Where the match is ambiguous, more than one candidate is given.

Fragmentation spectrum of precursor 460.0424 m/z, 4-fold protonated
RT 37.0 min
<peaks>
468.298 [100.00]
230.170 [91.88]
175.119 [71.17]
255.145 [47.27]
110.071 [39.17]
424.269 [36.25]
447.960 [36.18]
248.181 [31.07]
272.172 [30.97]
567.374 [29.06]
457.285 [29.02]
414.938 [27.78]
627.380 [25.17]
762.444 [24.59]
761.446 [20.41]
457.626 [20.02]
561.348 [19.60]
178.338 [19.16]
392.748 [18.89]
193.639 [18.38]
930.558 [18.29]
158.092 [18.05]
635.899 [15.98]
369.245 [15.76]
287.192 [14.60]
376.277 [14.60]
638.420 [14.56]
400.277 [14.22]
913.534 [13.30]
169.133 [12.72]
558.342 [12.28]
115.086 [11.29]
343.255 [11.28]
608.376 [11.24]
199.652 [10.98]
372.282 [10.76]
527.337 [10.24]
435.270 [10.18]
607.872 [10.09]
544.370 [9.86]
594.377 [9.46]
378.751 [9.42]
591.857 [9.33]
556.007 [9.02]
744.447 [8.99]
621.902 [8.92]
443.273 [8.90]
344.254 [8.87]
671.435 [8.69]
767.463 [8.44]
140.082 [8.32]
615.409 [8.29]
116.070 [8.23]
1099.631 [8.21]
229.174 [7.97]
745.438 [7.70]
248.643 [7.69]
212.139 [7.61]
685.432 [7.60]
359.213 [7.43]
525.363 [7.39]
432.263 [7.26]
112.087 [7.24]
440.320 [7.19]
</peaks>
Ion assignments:
175.119  y1
272.172  y2
468.298  y4
527.337  y7(2+)
591.857  y8(2+)
627.380  y9(2+)
193.639  b1(2+)
392.748  b5(2+)
913.534  b6
635.899  b7(2+)
424.269  b7(3+)
685.432  b8(2+)
457.285  b8(3+)
158.092  y1-17
255.145  y2-17
567.374  b3-17
638.420  b4-17
767.463  b5-17
112.087  imm(R-17)
230.170  intact tag
Best match: [+229.1629]-RVVAEEK[+229.1629]VPVPR - 99%
Mods: a TMT 6/10/11-plex tag on the N-terminus and a TMT 6/10/11-plex tag on K7 | Molecular formula: C77[13C]8H147N21[15N]2O21 | Theoretical neutral mass: 1836.1351 Da | Mass error: +2.9 ppm | Explained intensity: 50% | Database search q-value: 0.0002 | Protein's organism: Homo sapiens

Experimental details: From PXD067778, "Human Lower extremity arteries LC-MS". The biological source of the sample is Homo sapiens. Digestion enzyme: trypsin. Instrument = TripleTOF 5600; fragmentation = HCD.